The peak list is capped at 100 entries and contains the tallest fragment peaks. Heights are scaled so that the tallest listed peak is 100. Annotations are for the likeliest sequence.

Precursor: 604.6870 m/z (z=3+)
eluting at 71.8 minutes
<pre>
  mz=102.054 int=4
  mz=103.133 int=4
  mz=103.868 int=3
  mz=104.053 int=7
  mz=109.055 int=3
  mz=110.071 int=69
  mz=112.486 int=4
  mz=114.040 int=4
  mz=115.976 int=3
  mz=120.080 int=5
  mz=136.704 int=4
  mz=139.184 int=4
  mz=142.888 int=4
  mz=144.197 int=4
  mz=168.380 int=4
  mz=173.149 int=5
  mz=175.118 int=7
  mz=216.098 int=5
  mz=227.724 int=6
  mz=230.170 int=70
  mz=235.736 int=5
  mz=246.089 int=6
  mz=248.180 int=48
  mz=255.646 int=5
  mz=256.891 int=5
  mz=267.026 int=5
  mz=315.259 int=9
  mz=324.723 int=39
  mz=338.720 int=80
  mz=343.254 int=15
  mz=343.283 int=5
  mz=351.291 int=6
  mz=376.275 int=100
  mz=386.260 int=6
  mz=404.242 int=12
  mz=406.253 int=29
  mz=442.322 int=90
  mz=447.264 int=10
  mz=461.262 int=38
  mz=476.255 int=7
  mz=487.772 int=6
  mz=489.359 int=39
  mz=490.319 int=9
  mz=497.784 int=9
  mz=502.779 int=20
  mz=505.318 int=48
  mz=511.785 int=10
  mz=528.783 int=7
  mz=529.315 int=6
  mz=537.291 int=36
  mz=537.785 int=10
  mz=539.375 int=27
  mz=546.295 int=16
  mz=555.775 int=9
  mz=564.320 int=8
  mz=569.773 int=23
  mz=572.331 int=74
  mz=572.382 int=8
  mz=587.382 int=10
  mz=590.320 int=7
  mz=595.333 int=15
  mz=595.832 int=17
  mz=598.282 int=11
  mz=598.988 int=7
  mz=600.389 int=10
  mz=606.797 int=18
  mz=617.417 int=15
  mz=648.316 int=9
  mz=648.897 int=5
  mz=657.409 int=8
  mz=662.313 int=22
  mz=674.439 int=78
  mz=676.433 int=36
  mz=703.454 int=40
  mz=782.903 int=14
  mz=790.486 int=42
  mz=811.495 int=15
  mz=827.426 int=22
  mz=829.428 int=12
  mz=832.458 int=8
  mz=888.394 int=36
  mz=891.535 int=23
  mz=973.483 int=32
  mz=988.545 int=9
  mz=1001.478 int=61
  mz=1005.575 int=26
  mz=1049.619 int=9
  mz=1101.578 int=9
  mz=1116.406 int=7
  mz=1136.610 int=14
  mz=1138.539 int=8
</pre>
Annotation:
y1 376.275
y2 505.318
y4 703.454
y5 790.486
y6 891.535
y7 1005.575
y8 1136.610
b1 343.254
b2 442.322
b3 539.375
b4 676.433
b4++ 338.720
b5++ 404.242
b6++ 461.262
b7++ 511.785
y7-NH3 988.545
b7-H2O++ 502.779
b8-H2O++ 546.295
b9-H2O++ 595.832
a1 315.259
internal NT 216.098
internal MN 246.089
imm E 102.054
imm M 104.053
imm H 110.071
tag ion 230.170
Assignment: (+229.16)-LVPHMNTSVVEK(+229.16) (prob. 99%)
Monoisotopic mass: 1811.0381 Da
Explained intensity: 47%
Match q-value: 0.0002
Protein: Peptidase M20 dimerisation domain-containing protein (CNDP1, A0ABI7X553)

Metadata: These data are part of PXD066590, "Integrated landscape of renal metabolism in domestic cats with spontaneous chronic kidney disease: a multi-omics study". Species: Felis catus. Sample conditions: material: kidney cortex. Cleaved with trypsin. What were the spectra measured on? Orbitrap Fusion Lumos.